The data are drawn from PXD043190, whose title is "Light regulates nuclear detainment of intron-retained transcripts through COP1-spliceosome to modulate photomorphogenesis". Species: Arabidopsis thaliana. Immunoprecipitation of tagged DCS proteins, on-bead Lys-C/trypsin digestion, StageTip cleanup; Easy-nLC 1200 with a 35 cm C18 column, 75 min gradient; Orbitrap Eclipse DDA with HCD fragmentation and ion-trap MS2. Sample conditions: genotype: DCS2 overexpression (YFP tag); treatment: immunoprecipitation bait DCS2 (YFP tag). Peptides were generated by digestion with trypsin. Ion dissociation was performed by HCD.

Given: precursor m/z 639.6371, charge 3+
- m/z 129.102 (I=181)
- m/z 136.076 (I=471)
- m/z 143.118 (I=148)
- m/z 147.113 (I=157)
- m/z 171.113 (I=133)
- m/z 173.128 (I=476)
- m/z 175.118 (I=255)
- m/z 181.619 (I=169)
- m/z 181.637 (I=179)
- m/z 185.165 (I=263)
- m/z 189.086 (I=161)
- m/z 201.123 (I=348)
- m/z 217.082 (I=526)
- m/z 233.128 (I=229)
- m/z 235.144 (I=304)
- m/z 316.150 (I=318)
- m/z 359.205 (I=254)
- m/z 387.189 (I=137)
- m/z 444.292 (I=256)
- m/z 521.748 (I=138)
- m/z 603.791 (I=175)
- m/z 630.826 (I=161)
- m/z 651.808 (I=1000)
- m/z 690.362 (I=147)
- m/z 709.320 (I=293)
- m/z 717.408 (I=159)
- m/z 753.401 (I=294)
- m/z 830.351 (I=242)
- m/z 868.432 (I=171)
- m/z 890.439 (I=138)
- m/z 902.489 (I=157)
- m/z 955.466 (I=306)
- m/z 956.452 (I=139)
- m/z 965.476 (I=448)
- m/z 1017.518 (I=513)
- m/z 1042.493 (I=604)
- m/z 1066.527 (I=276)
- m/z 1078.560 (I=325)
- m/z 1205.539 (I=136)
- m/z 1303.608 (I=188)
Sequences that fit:
- TDVALDPYSSDGHDGIVR: 99%
Modifications: none | Chemical formula: C81H125N23O31 | Theoretical neutral mass: 1915.8912 Da | Precursor error: -0.9 ppm | Cleavages seen: 12 of 17 | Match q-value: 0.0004 | Specificity: one end was not made by the enzyme | Stretches of unproven order: T1-D2, G12-D14, G15-V17
Assignments: immonium Y (136.076), int. VA-CO (143.118), int. VA (171.113), y1 (175.118), a2 (189.086), b2 (217.082), b3 (316.150), b4 (387.189), y4 (444.292), y10(2+) (521.748), y12(2+) (651.808), y13(2+) (709.320), y7 (753.401), y8 (868.432), y9 (955.466), y10 (1042.493), y11 (1205.539)